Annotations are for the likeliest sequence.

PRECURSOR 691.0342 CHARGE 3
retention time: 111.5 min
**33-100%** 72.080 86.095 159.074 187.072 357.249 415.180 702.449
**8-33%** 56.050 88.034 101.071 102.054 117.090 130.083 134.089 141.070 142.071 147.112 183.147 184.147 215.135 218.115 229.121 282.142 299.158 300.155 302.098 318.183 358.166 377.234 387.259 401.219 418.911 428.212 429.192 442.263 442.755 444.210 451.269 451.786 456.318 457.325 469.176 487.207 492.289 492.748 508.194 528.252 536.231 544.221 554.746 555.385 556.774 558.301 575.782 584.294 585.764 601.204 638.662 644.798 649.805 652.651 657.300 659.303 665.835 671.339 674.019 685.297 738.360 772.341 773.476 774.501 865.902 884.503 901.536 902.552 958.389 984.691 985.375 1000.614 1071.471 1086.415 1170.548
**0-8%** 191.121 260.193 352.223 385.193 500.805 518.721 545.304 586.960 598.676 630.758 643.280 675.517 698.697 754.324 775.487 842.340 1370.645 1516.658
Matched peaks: 147.112 -> y1; 260.193 -> y2; 357.249 -> y3; 456.318 -> y4; 555.385 -> y5; 702.449 -> y6; 773.476 -> y7; 901.536 -> y8; 451.269 -> y8^2+; 1000.614 -> y9; 500.805 -> y9^2+; 187.072 -> b2; 300.155 -> b3; 415.180 -> b4; 657.300 -> b6; 958.389 -> b9; 1071.471 -> b10; 1170.548 -> b11; 130.083 -> y1-NH3; 884.503 -> y8-NH3; 442.755 -> y8-NH3^2+; 492.289 -> y9-NH3^2+; 282.142 -> b3-H2O; 159.074 -> a2; 302.098 -> internal EGD; 72.080 -> Imm-V; 86.095 -> Imm-L/I; 101.071 -> Imm-Q; 102.054 -> Imm-E
Call: DALDIEEGDLVQAFVVPIK, confident
Modifications: none
Molecular formula: C94H151N21O31
Precursor error: -3.7 ppm
Intensity explained: 51%
Observed mass: 2070.081 Da

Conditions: The biological source of the sample is Haloferax mediterranei ATCC 33500. Conditions of this sample: strain: R-4 (ATCC 33500); material: membrane fraction (detergent micelles); genotype: wild type; treatment: anaerobic with 50 mM nitrate (denitrifying); time: 6 days anaerobic incubation; medium: 20% salt water with 0.5% yeast extract; extract: Triton X-100 solubilised membrane proteins; method: reversed-phase peptide LC, positive ESI QTOF, Auto MS/MS. Protein cleavage by trypsin. Which fragmentation method? CID.